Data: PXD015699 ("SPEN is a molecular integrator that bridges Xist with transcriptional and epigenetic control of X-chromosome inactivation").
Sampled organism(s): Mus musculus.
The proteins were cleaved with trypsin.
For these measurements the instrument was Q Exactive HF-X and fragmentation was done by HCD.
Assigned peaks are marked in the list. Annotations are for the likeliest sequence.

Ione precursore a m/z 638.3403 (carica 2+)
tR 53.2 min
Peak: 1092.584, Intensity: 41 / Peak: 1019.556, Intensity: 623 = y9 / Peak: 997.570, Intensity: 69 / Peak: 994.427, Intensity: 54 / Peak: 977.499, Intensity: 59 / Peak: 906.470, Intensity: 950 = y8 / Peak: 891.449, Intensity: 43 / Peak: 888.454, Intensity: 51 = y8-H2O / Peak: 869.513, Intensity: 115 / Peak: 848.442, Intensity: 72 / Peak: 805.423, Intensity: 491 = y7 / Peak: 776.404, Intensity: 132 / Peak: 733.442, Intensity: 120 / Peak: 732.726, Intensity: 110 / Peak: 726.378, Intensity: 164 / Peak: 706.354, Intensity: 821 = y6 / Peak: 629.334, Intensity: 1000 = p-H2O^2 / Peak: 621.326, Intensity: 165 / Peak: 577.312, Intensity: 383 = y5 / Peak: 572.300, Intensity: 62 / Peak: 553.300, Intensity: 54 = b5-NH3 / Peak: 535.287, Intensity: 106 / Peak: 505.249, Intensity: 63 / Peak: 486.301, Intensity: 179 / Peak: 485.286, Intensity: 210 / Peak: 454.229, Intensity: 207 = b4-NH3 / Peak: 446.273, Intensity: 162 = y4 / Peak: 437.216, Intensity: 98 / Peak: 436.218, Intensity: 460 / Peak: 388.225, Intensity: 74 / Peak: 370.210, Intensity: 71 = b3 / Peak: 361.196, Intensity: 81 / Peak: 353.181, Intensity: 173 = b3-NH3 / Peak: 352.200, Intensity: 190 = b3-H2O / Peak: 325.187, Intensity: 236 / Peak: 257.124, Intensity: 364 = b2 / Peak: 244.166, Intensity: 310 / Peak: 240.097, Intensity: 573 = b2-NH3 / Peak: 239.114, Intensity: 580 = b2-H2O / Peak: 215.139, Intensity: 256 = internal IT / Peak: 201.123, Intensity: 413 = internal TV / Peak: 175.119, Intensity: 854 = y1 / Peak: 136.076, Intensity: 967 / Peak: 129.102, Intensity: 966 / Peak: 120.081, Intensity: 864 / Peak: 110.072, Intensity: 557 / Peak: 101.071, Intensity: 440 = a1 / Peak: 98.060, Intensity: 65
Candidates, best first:
  QQITVEMSALR (confident)
PTMs: none
Calculated monoisotopic mass: 1274.6653 Da
Error: +0.6 ppm
Matched intensity: 57%
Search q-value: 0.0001
Measured neutral mass: 1274.666 Da
Order not fixed by the main ion series: S8-L10